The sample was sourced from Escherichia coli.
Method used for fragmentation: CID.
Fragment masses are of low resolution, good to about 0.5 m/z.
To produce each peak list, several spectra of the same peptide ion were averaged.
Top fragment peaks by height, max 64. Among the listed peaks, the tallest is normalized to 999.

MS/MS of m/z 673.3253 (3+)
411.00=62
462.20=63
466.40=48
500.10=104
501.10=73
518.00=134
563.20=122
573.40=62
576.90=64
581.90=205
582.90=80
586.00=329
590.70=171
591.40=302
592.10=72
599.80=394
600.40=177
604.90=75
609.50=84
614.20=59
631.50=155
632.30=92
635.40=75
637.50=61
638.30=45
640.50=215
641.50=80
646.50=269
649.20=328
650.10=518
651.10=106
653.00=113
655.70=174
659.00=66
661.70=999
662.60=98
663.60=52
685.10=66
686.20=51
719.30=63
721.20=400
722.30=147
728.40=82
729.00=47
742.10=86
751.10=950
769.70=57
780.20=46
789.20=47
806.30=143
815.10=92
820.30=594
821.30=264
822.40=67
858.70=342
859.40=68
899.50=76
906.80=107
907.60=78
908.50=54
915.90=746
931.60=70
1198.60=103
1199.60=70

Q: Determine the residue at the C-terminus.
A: K (lysine).

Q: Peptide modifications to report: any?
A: No, none.

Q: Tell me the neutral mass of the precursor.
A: The m/z less the proton mass (1.00728), all multiplied by 3, is 2016.954 Da.

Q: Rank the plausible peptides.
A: STNSQPWHFIVASTEEGK
Confidence in the match: 99%

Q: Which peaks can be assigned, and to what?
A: 751.10 = y13++; 915.90 = y16++; 820.30 = y8; 650.10 = y6; 721.20 = y7; 599.80 = b10++; 858.70 = y15++; 649.20 = b11++; 821.30 = y8 isotope; 590.70 = b10-H2O++; 722.30 = y7 isotope; 806.30 = y14-NH3++ or y14-H2O++; 518.00 = b5; 563.20 = y5; 906.80 = y16-NH3++ or y16-H2O++; 651.10 = y6 isotope; 500.10 = b5-H2O; 1198.60 = b10; 815.10 = y14++; 609.50 = y11++; 728.40 = b13++; 1199.60 = b10 isotope; 462.20 = y4; 719.30 = b13-H2O++